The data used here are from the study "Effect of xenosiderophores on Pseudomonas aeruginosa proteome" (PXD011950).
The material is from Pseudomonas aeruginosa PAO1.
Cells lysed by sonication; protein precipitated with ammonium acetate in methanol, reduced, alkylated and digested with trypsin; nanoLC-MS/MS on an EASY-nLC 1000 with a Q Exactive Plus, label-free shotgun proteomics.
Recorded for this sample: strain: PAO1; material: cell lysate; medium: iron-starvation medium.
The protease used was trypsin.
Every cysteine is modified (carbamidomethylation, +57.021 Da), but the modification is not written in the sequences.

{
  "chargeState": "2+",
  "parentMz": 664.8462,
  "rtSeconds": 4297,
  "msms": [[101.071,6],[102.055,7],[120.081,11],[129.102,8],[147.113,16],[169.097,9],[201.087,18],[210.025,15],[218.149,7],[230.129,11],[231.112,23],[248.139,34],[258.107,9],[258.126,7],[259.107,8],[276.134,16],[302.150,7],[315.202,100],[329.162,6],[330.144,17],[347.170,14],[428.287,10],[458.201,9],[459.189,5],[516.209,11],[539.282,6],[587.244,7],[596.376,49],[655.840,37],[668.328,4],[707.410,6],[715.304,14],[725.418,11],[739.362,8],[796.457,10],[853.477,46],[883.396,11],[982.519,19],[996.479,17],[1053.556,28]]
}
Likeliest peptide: QFAEGAEPALPAK, 99%
Mods: none | Elemental formula: C60H93N15O19 | Calculated mass: 1327.6772 Da | Share of listed intensity explained: 89% | Cleavages seen: 10 of 12 | Observed mass: 1327.678 Da | Residues the ladder does not order: Q1-F2, P8-A9
Assigned peaks: 315.202 is y3 | 596.376 is y6 | 853.477 is y9 | 655.840 is parent-H2O++ | 248.139 is a2 | 1053.556 is y11 | 982.519 is y10 | 201.087 is int. AE | 330.144 is b3-NH3 | 996.479 is b10-H2O | 276.134 is b2 | 147.113 is y1 | 347.170 is b3 | 715.304 is b7-H2O | 516.209 is b5-NH3 | 883.396 is b9-H2O | 725.418 is y7 | 120.081 is imm F | 428.287 is y4 | 796.457 is y8 | 258.107 is int. AEG | 458.201 is b4-H2O | 169.097 is int. PA | 259.107 is b2-NH3 | 129.102 is y1-H2O | 102.055 is imm E | 587.244 is b6-NH3 | 258.126 is b2-H2O | 218.149 is y2 | 101.071 is a1 | 329.162 is b3-H2O | 707.410 is y7-H2O | 459.189 is b4-NH3